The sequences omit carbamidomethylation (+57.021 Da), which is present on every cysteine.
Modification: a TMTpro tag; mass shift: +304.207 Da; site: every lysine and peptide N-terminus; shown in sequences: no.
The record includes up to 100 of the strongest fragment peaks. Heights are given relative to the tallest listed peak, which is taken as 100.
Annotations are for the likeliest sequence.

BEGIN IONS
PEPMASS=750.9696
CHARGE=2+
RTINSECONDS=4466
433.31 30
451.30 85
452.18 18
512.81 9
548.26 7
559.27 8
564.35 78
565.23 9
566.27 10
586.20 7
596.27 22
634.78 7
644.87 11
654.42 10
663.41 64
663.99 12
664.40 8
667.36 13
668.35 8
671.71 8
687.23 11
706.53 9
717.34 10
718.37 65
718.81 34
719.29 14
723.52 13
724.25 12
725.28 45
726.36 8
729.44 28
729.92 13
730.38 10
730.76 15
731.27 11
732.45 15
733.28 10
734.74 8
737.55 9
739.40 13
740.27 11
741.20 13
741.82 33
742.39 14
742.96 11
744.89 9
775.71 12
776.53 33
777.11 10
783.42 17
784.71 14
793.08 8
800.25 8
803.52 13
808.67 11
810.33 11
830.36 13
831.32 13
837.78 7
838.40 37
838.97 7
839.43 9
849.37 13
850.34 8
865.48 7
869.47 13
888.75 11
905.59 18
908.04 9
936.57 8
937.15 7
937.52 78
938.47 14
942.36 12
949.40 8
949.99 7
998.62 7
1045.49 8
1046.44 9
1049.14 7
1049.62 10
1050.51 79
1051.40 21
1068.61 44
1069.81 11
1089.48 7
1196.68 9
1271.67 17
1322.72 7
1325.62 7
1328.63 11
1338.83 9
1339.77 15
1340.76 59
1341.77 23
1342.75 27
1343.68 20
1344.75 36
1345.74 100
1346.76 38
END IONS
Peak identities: y1 +K = 451.30, y2 +I = 564.35, y3 +V = 663.41, y4 +I = 776.53, y5 +E = 905.59, y6 +Y = 1068.61, b2 +QY = 596.27, b3 +E = 725.28, b4 +I = 838.40, b5 +V = 937.52, b6 +I = 1050.51, b1 or y1-H2O = 433.31, precursor-H2O++ = 741.82, y1 13C = 452.18, y2 13C = 565.23, b3 13C = 726.36, b5 13C = 938.47, b6 13C = 1051.40
Proposed peptide: QYEIVIK
How sure: 99%
Mods: only the fixed ones; Chemical formula: C58[13C]14H119N11[15N]4O18; Mass error: +2.5 ppm; Share of listed intensity explained: 38%; Bonds covered: 6 of 6

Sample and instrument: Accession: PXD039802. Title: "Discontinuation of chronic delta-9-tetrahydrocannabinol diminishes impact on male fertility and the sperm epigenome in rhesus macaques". Sample species: Macaca mulatta. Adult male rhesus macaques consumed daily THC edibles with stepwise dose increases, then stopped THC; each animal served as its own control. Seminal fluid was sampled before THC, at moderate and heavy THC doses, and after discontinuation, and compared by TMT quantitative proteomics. Seminal fluid proteins digested on S-Trap micro with trypsin, labelled with TMTpro 18-plex in two plexes with pooled references; 2D reversed-phase fractionation (20 fractions), 140-min LC, Orbitrap Fusion SPS-MS3. Enzyme used for proteolysis: trypsin. Mass spectrometer: Orbitrap Fusion. Fragments were measured at unit resolution, so match them within 0.5 m/z.